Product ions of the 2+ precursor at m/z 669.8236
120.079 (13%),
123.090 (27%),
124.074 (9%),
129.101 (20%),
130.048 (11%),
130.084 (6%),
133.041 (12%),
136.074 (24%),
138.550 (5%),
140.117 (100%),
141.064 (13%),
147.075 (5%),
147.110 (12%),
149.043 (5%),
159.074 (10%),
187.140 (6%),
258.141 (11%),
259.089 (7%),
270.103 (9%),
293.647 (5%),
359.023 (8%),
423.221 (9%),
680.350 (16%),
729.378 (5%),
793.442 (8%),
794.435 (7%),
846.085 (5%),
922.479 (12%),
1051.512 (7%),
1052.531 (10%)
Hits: {"ASEEELSAVFEK": "99%"}
Mods: none; Calculated mass: 1337.6351 Da; Cleavages seen: 7 of 11; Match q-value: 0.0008; Stretches of unproven order: A1-S2, S7-V9, F10-E11
Fragment annotation: y1-H2O at 129.101, y6 at 680.350, b2-H2O at 141.064, immonium F at 120.079, y1 at 147.110, y8 at 922.479, y2-H2O at 258.141, b2 at 159.074, b3-H2O at 270.103, y3 at 423.221, y7 at 793.442, y9 at 1051.512, y1-NH3 at 130.084

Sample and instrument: Proteins were digested with trypsin. Instrument: Orbitrap Exploris 480, HCD.